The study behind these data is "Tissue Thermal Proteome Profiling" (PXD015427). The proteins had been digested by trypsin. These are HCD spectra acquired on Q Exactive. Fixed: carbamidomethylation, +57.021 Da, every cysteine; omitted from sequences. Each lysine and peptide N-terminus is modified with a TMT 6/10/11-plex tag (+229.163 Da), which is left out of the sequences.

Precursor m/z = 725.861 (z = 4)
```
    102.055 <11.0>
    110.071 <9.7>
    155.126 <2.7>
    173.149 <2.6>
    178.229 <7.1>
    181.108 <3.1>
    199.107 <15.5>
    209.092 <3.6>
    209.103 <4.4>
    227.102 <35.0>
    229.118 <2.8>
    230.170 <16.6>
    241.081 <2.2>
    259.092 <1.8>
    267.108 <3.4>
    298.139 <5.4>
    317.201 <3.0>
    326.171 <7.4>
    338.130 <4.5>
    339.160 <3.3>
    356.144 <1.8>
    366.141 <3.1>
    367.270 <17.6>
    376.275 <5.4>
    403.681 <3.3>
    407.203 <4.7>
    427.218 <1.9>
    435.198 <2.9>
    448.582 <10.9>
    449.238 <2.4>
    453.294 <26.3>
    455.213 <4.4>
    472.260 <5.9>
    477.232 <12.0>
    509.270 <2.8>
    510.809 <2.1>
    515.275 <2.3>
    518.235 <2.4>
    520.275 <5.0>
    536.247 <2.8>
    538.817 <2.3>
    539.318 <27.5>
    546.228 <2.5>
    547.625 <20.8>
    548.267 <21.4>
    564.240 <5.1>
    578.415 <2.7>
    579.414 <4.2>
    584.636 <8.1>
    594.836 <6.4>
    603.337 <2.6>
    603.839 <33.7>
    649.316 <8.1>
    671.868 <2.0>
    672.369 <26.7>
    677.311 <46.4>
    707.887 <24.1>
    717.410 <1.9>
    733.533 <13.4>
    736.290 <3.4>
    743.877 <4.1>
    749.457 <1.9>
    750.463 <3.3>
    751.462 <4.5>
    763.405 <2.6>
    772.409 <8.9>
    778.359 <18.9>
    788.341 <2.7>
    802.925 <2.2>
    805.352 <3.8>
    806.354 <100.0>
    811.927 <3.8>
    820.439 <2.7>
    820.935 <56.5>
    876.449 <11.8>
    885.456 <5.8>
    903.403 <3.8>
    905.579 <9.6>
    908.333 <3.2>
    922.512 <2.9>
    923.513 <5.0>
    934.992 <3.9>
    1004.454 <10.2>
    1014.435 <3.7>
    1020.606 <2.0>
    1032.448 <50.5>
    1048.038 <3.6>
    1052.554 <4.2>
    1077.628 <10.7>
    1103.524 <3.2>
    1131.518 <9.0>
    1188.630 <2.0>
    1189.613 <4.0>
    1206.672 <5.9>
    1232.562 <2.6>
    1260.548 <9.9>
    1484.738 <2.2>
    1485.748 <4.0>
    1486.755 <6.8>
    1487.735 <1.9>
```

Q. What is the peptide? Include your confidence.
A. SCAEEPEVEPEAHEGDGDKK - 0.99

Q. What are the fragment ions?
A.
806.35	b5
820.94	y11^2+
1032.45	b7
677.31	b4
227.10	internal-EP
603.84	y7^2+
539.32	y6^2+
672.37	y8^2+
453.29	y4^2+
707.89	y9^2+
548.27	b3
547.63	y11^3+
778.36	a5
367.27	y2^2+
230.17	whole tag
199.11	internal-EP-CO
733.53	y2
477.23	b2
876.45	y12-H2O^2+
102.06	E immonium
448.58	y8^3+
1077.63	y6
1004.45	a7
1260.55	b9
110.07	H immonium
905.58	y4
1131.52	b8
772.41	y10^2+
649.32	a4
326.17	internal-PEV
594.84	y7-H2O^2+
1206.67	y7
472.26	y9^3+
885.46	y12^2+
376.28	y1
298.14	internal-PEA
564.24	internal-PEAHE
520.28	a3
209.10	internal-AH
455.21	internal-EPEV
934.99	y13^2+
811.93	y11-H2O^2+
903.40	b6
1014.44	b7-H2O
209.09	internal-EP-H2O
1048.04	y15^2+
267.11	internal-HE
1103.52	a8
181.11	internal-AH-CO
317.20	b1
435.20	internal-PEAH
229.12	internal-EV
788.34	b5-H2O
1232.56	a9
763.41	y10-H2O^2+
449.24	a2
515.28	y10^3+
241.08	internal-EE-H2O
510.81	y5^2+
1020.61	y5
356.14	internal-EEP
259.09	internal-EE